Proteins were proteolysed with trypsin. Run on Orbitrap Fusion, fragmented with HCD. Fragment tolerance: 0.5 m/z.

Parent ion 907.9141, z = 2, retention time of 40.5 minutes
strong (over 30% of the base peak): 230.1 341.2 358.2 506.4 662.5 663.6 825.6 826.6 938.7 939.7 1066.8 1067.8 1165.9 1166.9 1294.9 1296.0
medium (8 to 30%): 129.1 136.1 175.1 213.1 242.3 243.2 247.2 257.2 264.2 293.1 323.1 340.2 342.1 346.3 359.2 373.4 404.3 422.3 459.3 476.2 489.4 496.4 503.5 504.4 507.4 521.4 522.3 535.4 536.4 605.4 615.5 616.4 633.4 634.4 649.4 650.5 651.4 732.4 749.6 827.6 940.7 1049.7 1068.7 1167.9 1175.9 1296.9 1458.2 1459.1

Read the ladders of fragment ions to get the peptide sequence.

Neutral precursor mass: 1813.814 Da, from m/z 907.9141 at charge 2+.

y series, C-terminal end first, starting from the mass of water plus a proton (19.018):
y1 175.1: +156.1 = R
y3 346.3: +171.2 = a gap consistent with G + N
y4 506.4: +160.1 = C(+57.02)
y5 605.4: +99.0 = V
y6 662.5: +57.1 = G
y7 825.6: +163.1 = Y
y8 938.7: +113.1 = L/I
y9 1066.8: +128.1 = K/Q
y10 1165.9: +99.1 = V
y11 1294.9: +129.0 = E
Remainder from the last y ion to MH+: 519.9 = an open gap

b fragments, read from the N-terminus, starting with one proton (1.007):
b2 230.1: +229.1 = a gap consistent with D + N, or K/Q + T
b3 358.2: +128.1 = K/Q
b4 521.4: +163.2 = Y
b5 650.5: +129.1 = E
b6 749.6: +99.1 = V

What the steps support is [229.1 Da](K/Q)YEV(K/Q)LYGVC[Carbamidomethyl][171.2 Da]R; they leave the rest open. Each L may be isoleucine.

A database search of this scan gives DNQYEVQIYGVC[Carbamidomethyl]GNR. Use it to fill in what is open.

- DN: calculated 229.070, observed 229.1
- GN: calculated 171.064, observed 171.2
Its calculated mass is 1813.805 Da, and the precursor gives 1813.814.

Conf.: high
Fragment ions:
- y1, 175.1
- y3, 346.3
- y4, 506.4
- y5, 605.4
- y6, 662.5
- y7, 825.6
- y8, 938.7
- y9, 1066.8
- y10, 1165.9
- y11, 1294.9
- b2, 230.1
- b3, 358.2
- b4, 521.4
- b5, 650.5
- b6, 749.6
- y4-NH3, 489.4
- y9-NH3, 1049.7
- b2-NH3, 213.1
- b3-H2O, 340.2
- b3-NH3, 341.2
- b4-H2O, 503.5
- b5-NH3, 633.4
- b6-NH3, 732.4
- Y immonium, 136.1
- b3 iso1, 359.2
- y4 iso1, 507.4
- b5 iso1, 651.4
- y6 iso1, 663.6
- y7 iso1, 826.6
- y8 iso1, 939.7
- y9 iso1, 1067.8
- y11 iso1, 1296.0